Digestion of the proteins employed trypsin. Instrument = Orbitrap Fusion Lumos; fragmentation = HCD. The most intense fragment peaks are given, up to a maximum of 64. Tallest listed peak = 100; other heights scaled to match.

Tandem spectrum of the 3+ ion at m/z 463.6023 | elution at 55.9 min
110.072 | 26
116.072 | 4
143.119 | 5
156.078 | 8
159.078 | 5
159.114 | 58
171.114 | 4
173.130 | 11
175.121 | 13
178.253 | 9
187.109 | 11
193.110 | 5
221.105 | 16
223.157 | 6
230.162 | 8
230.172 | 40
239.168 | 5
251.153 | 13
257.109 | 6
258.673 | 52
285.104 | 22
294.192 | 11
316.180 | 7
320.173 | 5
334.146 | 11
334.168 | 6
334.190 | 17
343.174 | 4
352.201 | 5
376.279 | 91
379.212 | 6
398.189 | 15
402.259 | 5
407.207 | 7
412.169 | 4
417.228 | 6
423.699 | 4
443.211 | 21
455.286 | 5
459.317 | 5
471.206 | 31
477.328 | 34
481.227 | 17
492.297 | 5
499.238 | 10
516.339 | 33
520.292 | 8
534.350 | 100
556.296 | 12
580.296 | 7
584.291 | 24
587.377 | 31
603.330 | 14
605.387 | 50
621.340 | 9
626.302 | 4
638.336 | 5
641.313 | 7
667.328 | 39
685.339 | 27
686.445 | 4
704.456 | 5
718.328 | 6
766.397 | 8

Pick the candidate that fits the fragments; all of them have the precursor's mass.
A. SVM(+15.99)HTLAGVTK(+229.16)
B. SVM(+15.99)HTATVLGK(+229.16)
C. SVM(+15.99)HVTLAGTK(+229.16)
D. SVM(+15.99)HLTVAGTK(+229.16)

Option D: SVM(+15.99)HLTVAGTK(+229.16). The b and y ion matches total 10 for A, 4 for B, 8 for C and 12 for D.

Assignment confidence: 0.95
Fragment matches: 110.072 -> H immonium | 143.119 -> internal-VA-CO | 159.078 -> internal-GT | 159.114 -> a_2 | 171.114 -> internal-VA | 187.109 -> b_2 | 223.157 -> internal-HL-CO | 230.162 -> y_2-H2O(2+) | 230.172 -> intact tag | 239.168 -> y_2(2+) | 251.153 -> internal-HL | 257.109 -> internal-M(+15.99)H-CO | 258.673 -> y_3-H2O(2+) | 285.104 -> internal-M(+15.99)H | 294.192 -> y_4-H2O(2+) | 334.146 -> b_3 | 334.168 -> b_6-H2O(2+) | 334.190 -> internal-HLT-H2O | 343.174 -> b_6(2+) | 352.201 -> internal-HLT | 376.279 -> y_1 | 398.189 -> internal-M(+15.99)HL | 407.207 -> b_4-CH4SO | 443.211 -> a_4 | 459.317 -> y_2-H2O | 471.206 -> b_4 | 477.328 -> y_2 | 499.238 -> internal-M(+15.99)HLT | 516.339 -> y_3-H2O | 520.292 -> b_5-CH4SO | 534.350 -> y_3 | 556.296 -> a_5 | 584.291 -> b_5 | 587.377 -> y_4-H2O | 605.387 -> y_4 | 621.340 -> b_6-CH4SO | 667.328 -> b_6-H2O | 685.339 -> b_6 | 686.445 -> y_5-H2O | 704.456 -> y_5 | 766.397 -> b_7-H2O